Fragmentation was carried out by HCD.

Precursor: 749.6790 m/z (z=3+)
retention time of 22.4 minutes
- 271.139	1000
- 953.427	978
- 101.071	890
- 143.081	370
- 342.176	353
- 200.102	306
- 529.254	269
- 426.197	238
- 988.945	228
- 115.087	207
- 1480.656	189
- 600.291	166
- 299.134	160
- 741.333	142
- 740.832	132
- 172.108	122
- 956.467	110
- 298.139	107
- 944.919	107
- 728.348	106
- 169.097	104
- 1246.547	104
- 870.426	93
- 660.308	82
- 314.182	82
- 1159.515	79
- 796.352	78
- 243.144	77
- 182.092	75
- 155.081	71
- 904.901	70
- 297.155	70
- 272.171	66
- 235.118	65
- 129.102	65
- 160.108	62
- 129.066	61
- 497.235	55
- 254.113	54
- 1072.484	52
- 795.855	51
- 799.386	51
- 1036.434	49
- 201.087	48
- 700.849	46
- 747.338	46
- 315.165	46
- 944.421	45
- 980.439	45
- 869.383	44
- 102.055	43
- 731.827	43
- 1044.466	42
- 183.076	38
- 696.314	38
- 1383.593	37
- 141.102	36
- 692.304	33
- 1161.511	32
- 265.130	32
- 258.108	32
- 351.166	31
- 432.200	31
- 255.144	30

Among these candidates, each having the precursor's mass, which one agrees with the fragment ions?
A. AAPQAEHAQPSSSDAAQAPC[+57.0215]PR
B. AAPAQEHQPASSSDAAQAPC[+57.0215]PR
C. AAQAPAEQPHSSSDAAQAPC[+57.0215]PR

C, which is AAQAPAEQPHSSSDAAQAPC[+57.0215]PR.

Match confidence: almost certain
Peak assignments: 101.071: Q immonium, 102.055: E immonium, 115.087: a2, 141.102: internal-AP-CO, 143.081: b2, 169.097: internal-AP, 172.108: internal-AQ-CO, 183.076: internal-AE-H2O, 200.102: internal-AQ, 201.087: internal-AE, 235.118: internal-PH, 243.144: a3, 254.113: b3-NH3, 255.144: y2-NH3, 258.108: internal-EQ, 265.130: y4++, 271.139: b3, 272.171: y2, 297.155: internal-QAP, 298.139: internal-PAE, 314.182: a4, 342.176: b4, 426.197: internal-PAEQ, 432.200: y3, 529.254: y4, 600.291: y5, 660.308: internal-PAEQPH, 692.304: y13++, 728.348: y6, 731.827: y14-H2O++, 740.832: y14++, 741.333: y14++ M+1, 795.855: y15-H2O++, 796.352: y15-NH3++, 799.386: y7, 869.383: y16++, 870.426: y8, 904.901: y17++, 944.421: y18-H2O++, 944.919: y18-NH3++, 953.427: y18++, 980.439: y19-NH3++, 988.945: y19++, 1044.466: y20-NH3++, 1072.484: y10, 1159.515: y11, 1246.547: y12, 1383.593: y13, 1480.656: y14